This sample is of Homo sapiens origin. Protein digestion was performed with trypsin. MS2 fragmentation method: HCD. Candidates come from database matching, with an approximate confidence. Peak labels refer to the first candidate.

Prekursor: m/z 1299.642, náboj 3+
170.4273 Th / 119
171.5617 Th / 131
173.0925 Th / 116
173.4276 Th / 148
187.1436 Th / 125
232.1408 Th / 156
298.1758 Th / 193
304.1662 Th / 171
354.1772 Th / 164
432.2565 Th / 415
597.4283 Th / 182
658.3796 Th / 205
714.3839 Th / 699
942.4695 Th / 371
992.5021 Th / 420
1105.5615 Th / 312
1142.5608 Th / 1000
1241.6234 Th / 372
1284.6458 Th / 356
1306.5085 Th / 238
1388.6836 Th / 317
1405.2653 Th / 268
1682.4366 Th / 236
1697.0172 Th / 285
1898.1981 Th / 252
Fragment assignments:
y2: 232.1408
y4: 432.2565
y8: 714.3839
y10: 942.4695
y12: 1142.5608
y13: 1241.6234
y14: 1388.6836
y19(2+): 992.5021
b3-18: 298.1758
a2: 187.1436
int(QPQ): 354.1772
Assignment: TITVSVADVNDNTPNFPQPQQELFVAENNGPGASLGR - uncertain